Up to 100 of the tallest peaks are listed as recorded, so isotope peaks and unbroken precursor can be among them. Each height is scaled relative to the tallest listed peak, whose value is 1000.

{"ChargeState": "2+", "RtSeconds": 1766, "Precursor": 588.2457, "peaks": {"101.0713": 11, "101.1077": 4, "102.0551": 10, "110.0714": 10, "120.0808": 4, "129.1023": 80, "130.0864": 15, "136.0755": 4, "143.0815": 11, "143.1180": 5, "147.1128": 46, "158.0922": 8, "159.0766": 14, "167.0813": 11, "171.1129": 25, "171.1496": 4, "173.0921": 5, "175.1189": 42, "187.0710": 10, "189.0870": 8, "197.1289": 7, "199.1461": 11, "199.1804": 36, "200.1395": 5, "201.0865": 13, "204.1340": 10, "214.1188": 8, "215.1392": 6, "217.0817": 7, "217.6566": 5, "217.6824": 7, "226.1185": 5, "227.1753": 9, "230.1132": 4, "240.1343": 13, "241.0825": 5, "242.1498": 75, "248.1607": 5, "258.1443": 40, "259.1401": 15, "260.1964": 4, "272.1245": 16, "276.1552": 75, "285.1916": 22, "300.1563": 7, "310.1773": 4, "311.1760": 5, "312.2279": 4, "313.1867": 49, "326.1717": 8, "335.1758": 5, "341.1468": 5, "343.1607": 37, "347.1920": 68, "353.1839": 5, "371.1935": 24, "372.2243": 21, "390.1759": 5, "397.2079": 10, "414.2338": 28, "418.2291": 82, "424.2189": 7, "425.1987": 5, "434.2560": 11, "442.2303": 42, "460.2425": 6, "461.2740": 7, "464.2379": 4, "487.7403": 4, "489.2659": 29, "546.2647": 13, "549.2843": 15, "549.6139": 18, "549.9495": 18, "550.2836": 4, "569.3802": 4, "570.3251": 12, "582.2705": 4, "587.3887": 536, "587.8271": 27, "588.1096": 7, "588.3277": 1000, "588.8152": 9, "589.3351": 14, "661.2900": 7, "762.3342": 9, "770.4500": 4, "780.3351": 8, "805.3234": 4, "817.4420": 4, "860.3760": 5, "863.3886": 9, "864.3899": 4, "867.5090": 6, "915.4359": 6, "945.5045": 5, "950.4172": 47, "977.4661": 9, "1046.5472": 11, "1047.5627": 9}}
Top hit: DAEEQMHGMK
Probability correct: 0.90
Elemental formula: C46H74N14O18S2
Error: +1.8 ppm
Intensity explained: 7%
Bonds covered: 4 of 9
Precursor neutral mass: 1174.477 Da
Stretches of unproven order: D1-A2, E4-H7, G8-M9
Peak labels: Q immonium 101.0713 | K immonium 101.1077 | E immonium 102.0551 | H immonium 110.0714 | y1-H2O 129.1023 | y1-NH3 130.0864 | y1 147.1128 | a2 159.0766 | b2 187.0710 | y3 335.1758 | y7 860.3760
Likely co-fragmented peptide: KTQDQISNIK (2+, m/z 587.83): y2 260.1964 | y4 461.2740 | y7 817.4420 | y8 945.5045 | y9 1046.5472

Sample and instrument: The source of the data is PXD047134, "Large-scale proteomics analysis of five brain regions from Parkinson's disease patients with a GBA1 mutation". The sample was taken from Homo sapiens. Tissue lysed in 5% SDS, S-Trap digestion with trypsin, nanoUPLC C18 (T3 HSS) 150 min gradient, Q Exactive HFX, data-dependent acquisition Top20. Sample details: material: brain tissue; clinical group: idiopathic Parkinson's disease. The digestion used trypsin. Method used for fragmentation: HCD.